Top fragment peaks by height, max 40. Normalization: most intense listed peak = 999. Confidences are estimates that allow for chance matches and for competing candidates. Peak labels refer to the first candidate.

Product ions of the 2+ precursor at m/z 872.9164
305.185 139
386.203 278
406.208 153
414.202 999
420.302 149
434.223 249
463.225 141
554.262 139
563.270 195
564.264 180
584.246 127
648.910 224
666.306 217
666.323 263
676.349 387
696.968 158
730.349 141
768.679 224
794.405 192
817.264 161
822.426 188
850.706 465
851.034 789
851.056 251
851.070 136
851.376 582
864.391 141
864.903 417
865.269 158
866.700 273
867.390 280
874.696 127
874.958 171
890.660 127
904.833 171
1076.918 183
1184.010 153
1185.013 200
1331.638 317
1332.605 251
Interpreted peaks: 414.202 [b4], 676.349 [y6], 1331.638 [y12], 386.203 [a4], 666.323 [y12++], 434.223 [y4], 563.270 [y5], 730.349 [y13++], 864.391 [prec-NH3++], 305.185 [y3]
Assignment: LGDQPDENTVIEEASK
Estimated confidence: very likely, 90%
Modifications: none
Calculated monoisotopic mass: 1743.8163 Da
Precursor error: +1.1 ppm
Matched intensity: 31%
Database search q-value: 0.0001
Observed mass: 1743.818 Da

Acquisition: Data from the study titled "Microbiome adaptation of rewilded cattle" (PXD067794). The sample was prepared from Bos taurus. Sample details: material: feces; setting: rewilded free-ranging herd, forest and coastal foraging; extract: microbial cell protein, in-gel tryptic digest. The protease here was trypsin. Acquisition was done on timsTOF Pro.